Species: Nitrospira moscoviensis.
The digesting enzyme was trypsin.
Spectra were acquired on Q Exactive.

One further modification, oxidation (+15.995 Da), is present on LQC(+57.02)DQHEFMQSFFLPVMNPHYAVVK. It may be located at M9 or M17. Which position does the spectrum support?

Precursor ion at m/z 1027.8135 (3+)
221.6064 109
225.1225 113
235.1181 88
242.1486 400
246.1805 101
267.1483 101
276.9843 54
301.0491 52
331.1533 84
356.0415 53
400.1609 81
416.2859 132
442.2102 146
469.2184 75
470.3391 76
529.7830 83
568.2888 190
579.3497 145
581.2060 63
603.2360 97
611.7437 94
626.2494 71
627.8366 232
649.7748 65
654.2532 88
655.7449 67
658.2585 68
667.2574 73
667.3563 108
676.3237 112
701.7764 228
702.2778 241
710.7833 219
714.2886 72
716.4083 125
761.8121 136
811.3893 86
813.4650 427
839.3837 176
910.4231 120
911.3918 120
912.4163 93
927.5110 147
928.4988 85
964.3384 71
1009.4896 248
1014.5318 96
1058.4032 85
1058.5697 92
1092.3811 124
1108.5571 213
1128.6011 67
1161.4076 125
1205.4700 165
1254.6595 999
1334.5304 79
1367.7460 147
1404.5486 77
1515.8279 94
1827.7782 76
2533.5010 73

The modification must be on M9, not on M17, to fit y(11)^2 at 627.8366, b(11)^2 at 710.7833 and y(11) at 1254.6595. The modification resides on M9; written in full, LQC(+57.02)DQHEFM(+15.99)QSFFLPVMNPHYAVVK.

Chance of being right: 0.99
Identified fragments: {"y(11)": 1254.6595, "y(7)": 813.4650, "b(2)": 242.1486, "b(11)-17^2": 702.2778, "y(11)^2": 627.8366, "b(11)-18^2": 701.7764, "b(11)^2": 710.7833, "internal-PHYAV": 568.2888, "b(9)": 1205.4700, "y(8)": 927.5110, "y(12)": 1367.7460, "internal-PVMN": 442.2102, "y(5)": 579.3497, "y(4)": 416.2859, "y(6)": 716.4083, "b(2)-17": 225.1225, "internal-PVMNPH": 676.3237, "internal-PHYAVV": 667.3563, "y(2)": 246.1805, "b(9)^2": 603.2360, "internal-PH": 235.1181, "b(14)": 1827.7782, "internal-PHYA": 469.2184, "b(10)-18^2": 658.2585}